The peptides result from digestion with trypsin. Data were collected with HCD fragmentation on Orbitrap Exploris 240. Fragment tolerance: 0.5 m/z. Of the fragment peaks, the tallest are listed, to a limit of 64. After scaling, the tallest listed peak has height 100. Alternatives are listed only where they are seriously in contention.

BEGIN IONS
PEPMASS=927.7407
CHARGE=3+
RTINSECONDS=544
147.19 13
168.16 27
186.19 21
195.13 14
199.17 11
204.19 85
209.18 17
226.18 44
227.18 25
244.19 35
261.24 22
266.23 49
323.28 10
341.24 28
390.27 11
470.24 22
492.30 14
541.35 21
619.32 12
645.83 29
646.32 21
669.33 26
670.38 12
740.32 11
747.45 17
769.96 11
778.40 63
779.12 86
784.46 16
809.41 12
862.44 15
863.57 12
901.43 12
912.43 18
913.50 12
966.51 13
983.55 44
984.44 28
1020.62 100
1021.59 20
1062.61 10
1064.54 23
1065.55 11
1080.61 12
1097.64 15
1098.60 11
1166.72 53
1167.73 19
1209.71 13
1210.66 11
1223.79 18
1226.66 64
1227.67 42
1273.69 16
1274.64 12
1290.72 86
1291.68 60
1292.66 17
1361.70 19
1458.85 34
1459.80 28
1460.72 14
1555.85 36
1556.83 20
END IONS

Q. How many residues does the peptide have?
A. 25 residues in total.

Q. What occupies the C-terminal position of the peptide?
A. It is lysine (K).

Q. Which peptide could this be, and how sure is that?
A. DKPDQEAQANEPPAPESDDKNDENK
Estimated confidence: very high

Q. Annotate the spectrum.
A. {"y11": 1290.72, "b11": 1226.66, "y14^2": 778.40, "y11 13C": 1291.68, "b2-18": 226.18, "b9": 983.55, "b11 13C": 1227.67, "y14": 1555.85, "b2": 244.19, "y13": 1458.85, "y11^2": 645.83, "b3": 341.24, "b9 13C": 984.44, "y13 13C": 1459.80, "y9": 1064.54, "y2": 261.24, "y14 13C": 1556.83, "y12": 1361.70, "b8": 912.43, "y6": 747.45, "b7": 784.46, "y11-17": 1273.69, "b10": 1097.64, "y7": 862.44, "b9^2": 492.30, "b9-17": 966.51, "y1": 147.19, "b10-17": 1080.61, "b8 13C": 913.50, "y11-17 13C": 1274.64, "y5": 619.32, "y9 13C": 1065.55, "b10 13C": 1098.60, "y3": 390.27, "b3-18": 323.28}

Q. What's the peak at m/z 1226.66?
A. The peak at m/z 1226.66 is the ion b11, which here means the first 11 residues (DKPDQEAQANE), charge 1+.